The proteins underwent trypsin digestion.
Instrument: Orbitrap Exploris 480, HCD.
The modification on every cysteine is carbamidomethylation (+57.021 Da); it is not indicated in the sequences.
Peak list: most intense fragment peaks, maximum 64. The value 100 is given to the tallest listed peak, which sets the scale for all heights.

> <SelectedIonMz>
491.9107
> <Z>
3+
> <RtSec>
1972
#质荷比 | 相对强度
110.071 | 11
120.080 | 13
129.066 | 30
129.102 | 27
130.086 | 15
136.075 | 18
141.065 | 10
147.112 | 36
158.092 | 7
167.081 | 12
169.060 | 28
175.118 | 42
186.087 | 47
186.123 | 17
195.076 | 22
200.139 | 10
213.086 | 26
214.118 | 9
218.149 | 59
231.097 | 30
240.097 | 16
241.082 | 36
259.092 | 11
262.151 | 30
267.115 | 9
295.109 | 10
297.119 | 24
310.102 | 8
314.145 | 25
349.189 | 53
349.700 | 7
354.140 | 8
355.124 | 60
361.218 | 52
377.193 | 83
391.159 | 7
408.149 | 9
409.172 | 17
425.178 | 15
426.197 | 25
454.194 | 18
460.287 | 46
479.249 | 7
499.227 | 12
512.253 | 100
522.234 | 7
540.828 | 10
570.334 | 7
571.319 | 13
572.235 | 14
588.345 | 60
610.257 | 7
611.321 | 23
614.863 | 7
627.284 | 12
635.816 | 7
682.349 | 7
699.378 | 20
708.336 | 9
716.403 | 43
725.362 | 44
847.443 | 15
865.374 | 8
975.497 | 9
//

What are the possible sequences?
  GQQGQQMQQVVSR, very strong

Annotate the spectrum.
- a_2, 158.092
- b_2-17, 169.060
- y_1, 175.118
- b_2, 186.087
- y_2, 262.151
- b_3-17, 297.119
- b_3, 314.145
- y_6-18^2+, 349.700
- b_4-17, 354.140
- y_3, 361.218
- y_4, 460.287
- y_8-18^2+, 479.249
- b_5, 499.227
- y_5-18, 570.334
- y_5-17, 571.319
- y_5, 588.345
- b_6-17, 610.257
- b_6, 627.284
- y_11-18^2+, 635.816
- y_6-17, 699.378
- y_6, 716.403
- y_7, 847.443
- y_8, 975.497

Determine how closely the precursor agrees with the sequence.
The theoretical m/z is 491.9124, which gives an error of -3.5 ppm.

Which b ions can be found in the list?
b2, b3, b5 and b6.

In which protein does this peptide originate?
Bifunctional inhibitor/plant lipid transfer protein/seed storage helical domain-containing protein (HID58_001665, A0ABQ8EK46, Brassica napus), residues 139 to 151 (other genes whose proteins hold it: 1).

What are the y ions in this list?
y1, y2, y3, y4, y5, y6, y7 and y8.